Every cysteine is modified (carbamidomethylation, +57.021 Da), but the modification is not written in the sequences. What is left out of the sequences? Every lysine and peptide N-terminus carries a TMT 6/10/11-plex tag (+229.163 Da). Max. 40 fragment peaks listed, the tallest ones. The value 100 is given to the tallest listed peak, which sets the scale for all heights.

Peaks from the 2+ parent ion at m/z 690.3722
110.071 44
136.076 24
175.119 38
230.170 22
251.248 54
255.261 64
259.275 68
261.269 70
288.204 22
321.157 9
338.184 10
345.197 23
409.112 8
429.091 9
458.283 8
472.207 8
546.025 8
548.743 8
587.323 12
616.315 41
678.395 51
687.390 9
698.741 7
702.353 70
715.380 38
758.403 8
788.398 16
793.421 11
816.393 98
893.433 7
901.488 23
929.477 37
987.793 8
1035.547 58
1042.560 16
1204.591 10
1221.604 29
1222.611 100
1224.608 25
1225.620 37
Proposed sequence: DLEDNLLYR
Est. probability: 0.99
Modified residues: only the fixed ones
Calculated mass: 1378.7295 Da
Protein: Dynein heavy chain, axonemal (MGAL_10B085544, A0A8B6FT09)
Residues: 3768-3776
Measured neutral mass: 1378.730 Da
Residues the ladder does not order: none
Peaks accounted for: 136.076 = Imm-Y; 175.119 = y1; 230.170 = cleaved tag; 321.157 = y2-NH3; 338.184 = y2; 345.197 = b1; 458.283 = b2; 472.207 = int LEDN; 587.323 = b3; 678.395 = y5; 702.353 = b4; 788.398 = a5; 793.421 = y6; 816.393 = b5; 901.488 = a6; 929.477 = b6; 1035.547 = y8; 1042.560 = b7

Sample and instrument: Organism: Mytilus galloprovincialis. Sample details: run type: fraction series; material: gills; mixed conditions: control, solvent control (acetone) and TDCPP 10 µg/L at 7 and 28 days; extract: high pH reversed-phase peptide fraction; fraction: fraction 2. The peptides result from digestion with trypsin. Instrument for these spectra: LTQ Orbitrap Elite.